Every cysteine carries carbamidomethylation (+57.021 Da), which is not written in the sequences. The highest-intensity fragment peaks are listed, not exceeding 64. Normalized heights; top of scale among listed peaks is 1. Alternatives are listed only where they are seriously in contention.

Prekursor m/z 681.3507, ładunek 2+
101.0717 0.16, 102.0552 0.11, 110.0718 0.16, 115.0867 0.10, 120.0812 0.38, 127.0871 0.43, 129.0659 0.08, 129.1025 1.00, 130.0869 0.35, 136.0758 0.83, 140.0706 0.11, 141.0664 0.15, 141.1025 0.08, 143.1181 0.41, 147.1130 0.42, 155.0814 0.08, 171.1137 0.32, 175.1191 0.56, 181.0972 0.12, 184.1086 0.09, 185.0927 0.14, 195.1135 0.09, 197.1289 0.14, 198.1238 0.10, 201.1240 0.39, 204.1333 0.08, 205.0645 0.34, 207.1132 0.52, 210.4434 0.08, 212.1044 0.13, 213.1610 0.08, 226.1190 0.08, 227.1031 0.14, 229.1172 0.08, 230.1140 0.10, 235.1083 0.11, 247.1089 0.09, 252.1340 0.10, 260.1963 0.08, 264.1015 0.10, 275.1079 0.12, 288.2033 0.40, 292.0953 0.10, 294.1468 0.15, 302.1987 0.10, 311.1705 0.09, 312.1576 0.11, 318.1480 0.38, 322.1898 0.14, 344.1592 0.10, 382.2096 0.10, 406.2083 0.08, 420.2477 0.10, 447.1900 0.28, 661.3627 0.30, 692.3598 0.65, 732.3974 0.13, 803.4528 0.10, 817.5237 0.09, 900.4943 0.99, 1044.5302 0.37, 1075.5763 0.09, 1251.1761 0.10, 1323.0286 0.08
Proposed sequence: AVM[Oxidation]GSPAAPEFIR
Match confidence: very strong
Modified residues: oxidation on M3
Chemical formula: C60H96N16O18S
Theoretical neutral mass: 1360.6809 Da
Share of listed intensity explained: 33%
Cleavages seen: 8 of 12
From protein: indole-3-glycerol-phosphate synthase (PTTT1_LOCUS3178, A0A8J9T501)
Protein positions: 344-356
Species: Phaeodactylum tricornutum
Order not fixed by the main ion series: A1-V2, G4-S5, P9-F11
Matched peaks: Imm-E 102.0552, Imm-F 120.0812, a(2) 143.1181, b(2) 171.1137, y(1) 175.1191, y(2) 288.2033, M[Oxidation]GS internal 292.0953, b(4)-CH4SO 311.1705, b(3) 318.1480, y(5) 661.3627, y(6) 732.3974, y(7) 803.4528, y(8) 900.4943, y(10) 1044.5302

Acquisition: The specimen is from Phaeodactylum tricornutum. The study provides a reference proteome of the model diatom Phaeodactylum tricornutum under nitrogen shortage. Cells were grown for 7 days in triplicate flasks in nitrogen-rich (10N10P) or nitrate-free (00N10P) artificial seawater medium, and proteomes were compared by label-free quantitative proteomics. The peptides result from digestion with trypsin. The measurements used Q Exactive HF as the mass spectrometer and HCD for fragmentation.